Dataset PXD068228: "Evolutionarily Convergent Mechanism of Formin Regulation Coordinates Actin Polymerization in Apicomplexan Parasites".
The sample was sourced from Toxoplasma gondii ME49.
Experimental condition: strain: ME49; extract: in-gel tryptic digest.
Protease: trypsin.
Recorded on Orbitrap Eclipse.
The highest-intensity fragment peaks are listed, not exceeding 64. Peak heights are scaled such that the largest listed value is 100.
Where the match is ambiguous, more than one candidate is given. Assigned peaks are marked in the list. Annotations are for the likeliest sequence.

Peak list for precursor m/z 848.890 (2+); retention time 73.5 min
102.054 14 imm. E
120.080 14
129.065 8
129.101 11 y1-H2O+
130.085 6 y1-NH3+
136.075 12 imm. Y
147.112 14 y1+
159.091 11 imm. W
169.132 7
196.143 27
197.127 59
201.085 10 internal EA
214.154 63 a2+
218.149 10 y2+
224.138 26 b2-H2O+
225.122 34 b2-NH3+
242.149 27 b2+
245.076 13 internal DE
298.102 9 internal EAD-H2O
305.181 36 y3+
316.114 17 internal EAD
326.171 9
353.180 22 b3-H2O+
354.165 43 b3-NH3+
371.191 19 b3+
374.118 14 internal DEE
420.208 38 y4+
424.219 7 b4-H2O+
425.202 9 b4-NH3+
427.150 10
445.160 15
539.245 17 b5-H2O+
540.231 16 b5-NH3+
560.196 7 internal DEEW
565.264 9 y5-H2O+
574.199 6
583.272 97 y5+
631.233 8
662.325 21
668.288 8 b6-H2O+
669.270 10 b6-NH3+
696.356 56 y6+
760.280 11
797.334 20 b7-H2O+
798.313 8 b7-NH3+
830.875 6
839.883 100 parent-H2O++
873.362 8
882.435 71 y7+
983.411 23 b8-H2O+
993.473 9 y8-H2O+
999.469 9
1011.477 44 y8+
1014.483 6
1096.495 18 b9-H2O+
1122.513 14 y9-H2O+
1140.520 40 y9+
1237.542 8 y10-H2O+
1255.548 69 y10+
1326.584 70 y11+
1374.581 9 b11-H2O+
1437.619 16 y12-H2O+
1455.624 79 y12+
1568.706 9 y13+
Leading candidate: QLEADEEWIYDSAK (prob. 99%)
PTMs: none
Calculated monoisotopic mass: 1695.7628 Da
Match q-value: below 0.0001
Taxon: Toxoplasma gondii